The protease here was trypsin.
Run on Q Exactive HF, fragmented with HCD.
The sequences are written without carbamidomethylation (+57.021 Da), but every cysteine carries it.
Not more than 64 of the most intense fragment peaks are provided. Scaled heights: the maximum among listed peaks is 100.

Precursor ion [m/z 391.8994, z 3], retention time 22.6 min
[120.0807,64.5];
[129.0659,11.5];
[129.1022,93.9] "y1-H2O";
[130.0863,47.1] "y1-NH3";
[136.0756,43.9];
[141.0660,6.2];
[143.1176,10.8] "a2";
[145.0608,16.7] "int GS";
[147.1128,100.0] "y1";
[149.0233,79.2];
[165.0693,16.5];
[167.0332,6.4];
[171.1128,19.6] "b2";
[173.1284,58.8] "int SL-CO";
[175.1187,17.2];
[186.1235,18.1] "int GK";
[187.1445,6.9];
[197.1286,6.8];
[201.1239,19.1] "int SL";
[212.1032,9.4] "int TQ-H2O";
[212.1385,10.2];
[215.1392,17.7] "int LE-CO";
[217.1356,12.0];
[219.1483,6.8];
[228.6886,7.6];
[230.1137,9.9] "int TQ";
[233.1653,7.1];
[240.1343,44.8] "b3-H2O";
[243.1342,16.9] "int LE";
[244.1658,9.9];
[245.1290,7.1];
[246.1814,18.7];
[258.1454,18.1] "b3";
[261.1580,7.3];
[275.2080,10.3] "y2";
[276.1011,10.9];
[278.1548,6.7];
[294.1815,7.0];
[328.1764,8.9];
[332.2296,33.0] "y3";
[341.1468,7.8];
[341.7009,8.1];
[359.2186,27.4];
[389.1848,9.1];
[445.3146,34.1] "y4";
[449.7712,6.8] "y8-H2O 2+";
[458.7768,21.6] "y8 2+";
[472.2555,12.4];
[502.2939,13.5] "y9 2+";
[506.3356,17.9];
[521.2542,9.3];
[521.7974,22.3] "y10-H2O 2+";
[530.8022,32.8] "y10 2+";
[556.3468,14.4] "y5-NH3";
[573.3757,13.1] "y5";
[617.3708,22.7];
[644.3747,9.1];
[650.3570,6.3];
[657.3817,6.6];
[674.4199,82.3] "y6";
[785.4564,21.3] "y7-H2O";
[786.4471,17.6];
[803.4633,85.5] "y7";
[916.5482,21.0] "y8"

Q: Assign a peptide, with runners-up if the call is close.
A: IGSLETQLGKK
Assignment confidence: 99%

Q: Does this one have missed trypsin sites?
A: Yes: after K10 (1 in all).

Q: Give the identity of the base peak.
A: The peak at m/z 147.1128 belongs to y1, i.e. the last residue (K), charge 1+.

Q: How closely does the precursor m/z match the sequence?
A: The theoretical value, m/z 391.8994, yields a relative error of -0.1 ppm.